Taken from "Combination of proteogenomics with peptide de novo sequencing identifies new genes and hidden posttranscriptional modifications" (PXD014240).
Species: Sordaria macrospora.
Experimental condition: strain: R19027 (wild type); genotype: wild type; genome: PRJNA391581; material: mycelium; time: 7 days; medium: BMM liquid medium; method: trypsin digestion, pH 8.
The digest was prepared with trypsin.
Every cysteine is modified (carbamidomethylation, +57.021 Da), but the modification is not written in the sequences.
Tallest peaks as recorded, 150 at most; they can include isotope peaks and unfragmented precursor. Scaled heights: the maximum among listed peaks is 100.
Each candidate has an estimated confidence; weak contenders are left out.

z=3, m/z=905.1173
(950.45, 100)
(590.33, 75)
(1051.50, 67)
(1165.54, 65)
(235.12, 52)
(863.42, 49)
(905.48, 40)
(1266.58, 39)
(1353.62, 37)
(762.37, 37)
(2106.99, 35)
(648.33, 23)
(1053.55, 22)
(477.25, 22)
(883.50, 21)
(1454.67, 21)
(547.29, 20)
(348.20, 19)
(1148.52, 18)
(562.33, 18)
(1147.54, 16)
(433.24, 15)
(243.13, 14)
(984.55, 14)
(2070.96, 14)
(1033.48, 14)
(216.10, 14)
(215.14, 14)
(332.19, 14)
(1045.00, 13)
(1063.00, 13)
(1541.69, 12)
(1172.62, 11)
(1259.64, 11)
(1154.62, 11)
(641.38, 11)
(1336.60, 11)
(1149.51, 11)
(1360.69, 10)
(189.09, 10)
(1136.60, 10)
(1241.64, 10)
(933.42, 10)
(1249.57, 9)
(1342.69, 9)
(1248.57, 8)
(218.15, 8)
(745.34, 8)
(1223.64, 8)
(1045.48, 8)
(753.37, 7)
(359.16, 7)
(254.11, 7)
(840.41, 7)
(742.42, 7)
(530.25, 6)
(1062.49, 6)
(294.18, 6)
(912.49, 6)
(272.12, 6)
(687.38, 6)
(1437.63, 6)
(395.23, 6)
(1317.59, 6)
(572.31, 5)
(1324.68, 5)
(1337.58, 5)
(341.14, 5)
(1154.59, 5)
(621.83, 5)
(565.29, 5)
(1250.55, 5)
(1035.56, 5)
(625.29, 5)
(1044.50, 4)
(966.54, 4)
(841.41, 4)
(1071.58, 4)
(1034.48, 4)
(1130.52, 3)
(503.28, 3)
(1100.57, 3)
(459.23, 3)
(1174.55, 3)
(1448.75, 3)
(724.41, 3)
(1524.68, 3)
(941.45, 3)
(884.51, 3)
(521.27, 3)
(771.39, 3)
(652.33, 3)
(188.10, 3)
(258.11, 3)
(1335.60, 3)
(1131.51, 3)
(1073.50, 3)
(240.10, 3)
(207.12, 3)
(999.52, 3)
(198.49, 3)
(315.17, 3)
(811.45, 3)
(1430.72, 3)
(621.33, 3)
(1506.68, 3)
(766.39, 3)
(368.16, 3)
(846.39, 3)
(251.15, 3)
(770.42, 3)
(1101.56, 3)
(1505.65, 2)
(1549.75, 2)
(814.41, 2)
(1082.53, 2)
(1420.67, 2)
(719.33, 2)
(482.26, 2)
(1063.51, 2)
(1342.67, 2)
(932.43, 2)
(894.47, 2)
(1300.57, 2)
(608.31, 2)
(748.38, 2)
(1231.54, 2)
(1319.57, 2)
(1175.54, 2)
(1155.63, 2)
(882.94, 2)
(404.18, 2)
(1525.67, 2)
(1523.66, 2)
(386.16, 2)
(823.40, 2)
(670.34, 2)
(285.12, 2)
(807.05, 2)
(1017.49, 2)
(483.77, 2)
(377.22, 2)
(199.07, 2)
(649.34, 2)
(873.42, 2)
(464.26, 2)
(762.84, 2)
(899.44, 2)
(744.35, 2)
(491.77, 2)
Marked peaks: y(2) = 218.15, y(3) = 332.19, y(4) = 433.24, y(5) = 547.29, y(6) = 648.33, y(7) = 762.37, y(8) = 863.42, y(9) = 950.45, y(10) = 1051.50, y(11) = 1165.54, y(12) = 1266.58, y(13) = 1353.62, y(14) = 1454.67, y(15) = 1541.69, y(21)++ = 1062.49, b(2) = 243.13, b(4) = 477.25, b(5) = 590.33, b(6) = 687.38, b(8) = 883.50, b(9) = 984.55, b(10) = 1071.58, b(11) = 1172.62, y(3)-NH3 = 315.17, y(5)-NH3 = 530.25, y(7)-H2O = 744.35, y(7)-NH3 = 745.34, y(8)-NH3 = 846.39, y(9)-H2O = 932.43, y(9)-NH3 = 933.42, y(10)-H2O = 1033.48, y(11)-H2O = 1147.54, y(11)-NH3 = 1148.52, y(12)-H2O = 1248.57, y(12)-NH3 = 1249.57, y(12)-NH3++ = 625.29, y(13)-H2O = 1335.60, y(13)-NH3 = 1336.60, y(14)-NH3 = 1437.63, y(14)-NH3++ = 719.33, y(15)-NH3 = 1524.68, y(15)-NH3++ = 762.84, y(21)-NH3 = 2106.99, b(4)-H2O = 459.23, b(5)-H2O = 572.31, b(9)-H2O = 966.54, b(9)-H2O++ = 483.77, b(11)-H2O = 1154.62, b(12)-H2O = 1241.64, b(12)-H2O++ = 621.33, b(13)-H2O = 1342.69, b(16)-NH3++ = 823.40, a(2) = 215.14, a(5) = 562.33, prec-NH3+++ = 899.44, int. TS = 189.09, int. PH-CO = 207.12, int. TN = 216.10, int. PH = 235.12, int. HL = 251.15, int. PPV = 294.18, int. PHL = 348.20, int. PPVT = 395.23, int. TSTN = 404.18, int. PPVTS = 482.26, y(6) M+1 = 649.34, b(8) M+1 = 884.51, y(10)-H2O M+1 = 1034.48, y(21)++ M+1 = 1063.00, y(21)++ M+2 = 1063.51
Peptide call: LEPHLPPVTSTSTSTNTSTNTNTNAK
Assignment confidence: confident, 99%
Alternatives: none in contention
Modifications: none
Molecular formula: C112H185N33O45
Precursor mass error: +3.6 ppm
Cleavages seen: 21 of 25
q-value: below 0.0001
Residues whose order the peaks leave open: L1-E2, P3-H4, P7-V8, A25-K26